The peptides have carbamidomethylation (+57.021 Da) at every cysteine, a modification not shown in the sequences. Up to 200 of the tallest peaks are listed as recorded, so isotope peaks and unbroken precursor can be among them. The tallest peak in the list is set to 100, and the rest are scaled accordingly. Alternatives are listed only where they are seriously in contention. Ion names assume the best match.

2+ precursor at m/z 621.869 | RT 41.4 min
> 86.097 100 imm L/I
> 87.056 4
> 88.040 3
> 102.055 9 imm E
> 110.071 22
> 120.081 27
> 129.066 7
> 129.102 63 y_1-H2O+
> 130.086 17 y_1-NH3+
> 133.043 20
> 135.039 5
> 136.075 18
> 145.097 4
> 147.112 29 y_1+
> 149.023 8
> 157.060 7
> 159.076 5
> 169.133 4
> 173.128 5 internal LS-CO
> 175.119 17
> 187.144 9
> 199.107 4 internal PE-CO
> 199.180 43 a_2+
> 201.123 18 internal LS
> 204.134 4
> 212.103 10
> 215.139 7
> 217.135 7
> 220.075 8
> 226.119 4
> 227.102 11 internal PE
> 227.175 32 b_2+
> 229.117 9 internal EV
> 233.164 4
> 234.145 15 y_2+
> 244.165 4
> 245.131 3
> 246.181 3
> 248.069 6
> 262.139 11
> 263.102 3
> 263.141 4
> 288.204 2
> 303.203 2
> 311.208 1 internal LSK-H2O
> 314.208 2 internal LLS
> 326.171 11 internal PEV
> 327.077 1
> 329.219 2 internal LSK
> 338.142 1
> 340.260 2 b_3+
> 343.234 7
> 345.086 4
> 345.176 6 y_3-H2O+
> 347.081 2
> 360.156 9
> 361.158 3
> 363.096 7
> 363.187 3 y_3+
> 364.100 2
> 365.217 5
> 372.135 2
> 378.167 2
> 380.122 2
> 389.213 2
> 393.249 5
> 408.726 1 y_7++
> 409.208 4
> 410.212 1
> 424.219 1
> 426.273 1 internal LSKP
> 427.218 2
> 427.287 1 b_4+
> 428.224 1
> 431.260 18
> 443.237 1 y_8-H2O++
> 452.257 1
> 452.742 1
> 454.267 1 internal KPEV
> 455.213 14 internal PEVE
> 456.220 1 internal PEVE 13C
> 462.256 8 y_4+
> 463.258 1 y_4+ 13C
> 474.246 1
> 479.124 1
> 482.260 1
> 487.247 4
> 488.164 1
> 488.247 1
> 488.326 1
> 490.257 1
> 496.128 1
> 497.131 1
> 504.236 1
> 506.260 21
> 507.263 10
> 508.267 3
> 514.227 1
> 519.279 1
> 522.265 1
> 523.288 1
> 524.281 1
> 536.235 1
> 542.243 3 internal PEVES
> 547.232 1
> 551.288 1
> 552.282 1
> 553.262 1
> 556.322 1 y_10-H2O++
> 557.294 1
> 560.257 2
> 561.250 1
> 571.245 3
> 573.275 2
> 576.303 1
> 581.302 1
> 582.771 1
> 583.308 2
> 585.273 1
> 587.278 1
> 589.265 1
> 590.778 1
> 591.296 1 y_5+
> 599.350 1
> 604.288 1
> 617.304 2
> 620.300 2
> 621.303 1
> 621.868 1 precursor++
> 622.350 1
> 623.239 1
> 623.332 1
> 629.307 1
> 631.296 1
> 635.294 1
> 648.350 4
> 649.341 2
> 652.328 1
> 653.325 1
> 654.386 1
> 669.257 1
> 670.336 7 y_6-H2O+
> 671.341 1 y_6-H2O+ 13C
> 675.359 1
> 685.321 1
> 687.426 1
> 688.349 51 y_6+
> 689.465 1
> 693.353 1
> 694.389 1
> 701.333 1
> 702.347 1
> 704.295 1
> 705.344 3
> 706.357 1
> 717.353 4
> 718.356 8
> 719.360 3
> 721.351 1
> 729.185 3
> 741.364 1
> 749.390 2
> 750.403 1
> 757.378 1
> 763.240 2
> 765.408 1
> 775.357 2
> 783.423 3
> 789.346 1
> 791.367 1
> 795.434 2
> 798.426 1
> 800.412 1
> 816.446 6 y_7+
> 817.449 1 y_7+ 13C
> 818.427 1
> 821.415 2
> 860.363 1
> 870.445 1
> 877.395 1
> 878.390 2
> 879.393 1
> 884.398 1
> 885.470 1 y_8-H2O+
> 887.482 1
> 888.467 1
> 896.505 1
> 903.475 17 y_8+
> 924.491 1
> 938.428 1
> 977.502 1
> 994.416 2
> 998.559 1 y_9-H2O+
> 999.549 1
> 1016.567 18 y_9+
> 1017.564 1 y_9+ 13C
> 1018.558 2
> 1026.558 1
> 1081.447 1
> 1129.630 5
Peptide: ILLSKPEVESK
Confidence: confident, 99%
Chemical formula: C56H99N13O18
Calculated monoisotopic mass: 1241.7231 Da
Matched intensity: 52%
Cleavages seen: 9 of 10
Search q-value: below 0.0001
From protein: Acyl carrier protein (G4VSN6)
Position in protein: 53-63
Protein's organism: Schistosoma mansoni
Order not shown by the fragments: none

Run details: Sample species: Schistosoma mansoni. Recorded for this sample: material: male posterior third (back end); time: adult, 45 days after mouse infection; sex: male. The protease here was trypsin.